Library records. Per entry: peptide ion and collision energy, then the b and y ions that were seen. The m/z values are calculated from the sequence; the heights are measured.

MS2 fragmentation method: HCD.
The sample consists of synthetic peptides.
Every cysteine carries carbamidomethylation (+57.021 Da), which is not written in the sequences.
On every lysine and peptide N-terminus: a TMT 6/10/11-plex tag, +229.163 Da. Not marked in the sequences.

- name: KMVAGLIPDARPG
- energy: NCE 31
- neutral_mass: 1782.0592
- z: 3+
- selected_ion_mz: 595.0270
MZ  int  Annotation
173.092  70  y2
294.218  20  b1²⁺
306.659  70  y6²⁺
359.738  60  b2²⁺
400.230  999  y4
409.272  180  b3²⁺
444.791  100  b4²⁺
473.301  120  b5²⁺
529.843  470  b6²⁺
586.385  799  b7²⁺
612.310  230  y6
692.425  739  b9²⁺
725.394  30  y7
895.500  40  y9
945.596  10  b5
966.537  70  y10
1058.680  20  b6
1065.605  10  y11
1171.764  20  b7
END

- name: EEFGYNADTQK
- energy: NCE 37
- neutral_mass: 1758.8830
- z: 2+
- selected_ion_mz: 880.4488
MZ  int  Annotation
359.213  719  b1
376.276  739  y1
488.255  969  b2
504.334  300  y2
605.382  999  y3
635.324  440  b3
692.345  579  b4
720.409  340  y4
791.446  230  y5
855.409  340  b5
905.489  240  y6
969.452  430  b6
1040.489  170  b7
1068.552  100  y7
1125.574  230  y8
1155.516  739  b8
1256.563  110  b9
1272.642  160  y9
1384.622  130  b10
1401.685  110  y10
END

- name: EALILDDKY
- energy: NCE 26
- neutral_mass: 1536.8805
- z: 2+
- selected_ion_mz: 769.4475
MZ  int  Annotation
359.213  320  b1
430.250  270  b2
539.339  999  y2
543.334  460  b3
654.366  619  y3
656.418  470  b4
678.911  390  b8²⁺
882.477  450  y5
884.529  569  b6
995.561  280  y6
999.556  759  b7
1108.645  150  y7
1179.682  230  y8
END

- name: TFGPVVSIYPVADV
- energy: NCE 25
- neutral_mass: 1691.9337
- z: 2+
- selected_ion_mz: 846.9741
MZ  int  Annotation
118.086  20  y1
233.113  20  y2
304.150  60  y3
331.218  20  b1
478.286  30  b2
500.271  859  y5
535.308  20  b3
663.335  310  y6
731.429  110  b5
830.497  210  b6
917.529  170  b7
1030.613  529  b8
1193.677  999  b9
1389.798  50  b11
END

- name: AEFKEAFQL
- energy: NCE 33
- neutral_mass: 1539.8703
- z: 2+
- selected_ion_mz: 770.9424
MZ  int  Annotation
260.160  40  y2
301.207  130  b1
407.229  20  y3
430.250  170  b2
467.792  90  b4²⁺
532.313  400  b5²⁺
567.832  509  b6²⁺
577.318  50  b3
641.366  669  b7²⁺
705.395  999  b8²⁺
934.576  20  b4
964.567  40  y6
1063.619  30  b5
1111.635  70  y7
1134.656  40  b6
1240.677  50  y8
1281.724  40  b7
END

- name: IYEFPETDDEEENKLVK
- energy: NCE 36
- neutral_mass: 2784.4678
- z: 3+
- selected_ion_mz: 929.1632
MZ  int  Annotation
343.254  689  b1
376.276  619  y1
473.347  120  y4²⁺
475.344  260  y2
506.318  340  b2
530.368  240  y5²⁺
588.428  240  y3
594.889  160  y6²⁺
635.360  999  b3
659.411  170  y7²⁺
723.932  460  y8²⁺
781.445  410  y9²⁺
782.429  769  b4
838.959  80  y10²⁺
889.483  210  y11²⁺
945.686  50  y4
954.004  60  y12²⁺
1002.531  899  y13²⁺
1008.524  130  b6
1059.729  80  y5
1076.065  380  y14²⁺
1099.531  160  b14²⁺
1109.572  40  b7
1140.586  120  y15²⁺
1156.073  130  b15²⁺
1188.772  70  y6
1205.607  140  b16²⁺
1222.118  320  y16²⁺
1224.599  160  b8
1317.814  50  y7
1339.625  160  b9
1446.857  50  y8
1468.668  50  b10
1597.711  30  b11
1676.911  30  y10
1726.753  30  b12
1907.001  10  y12
END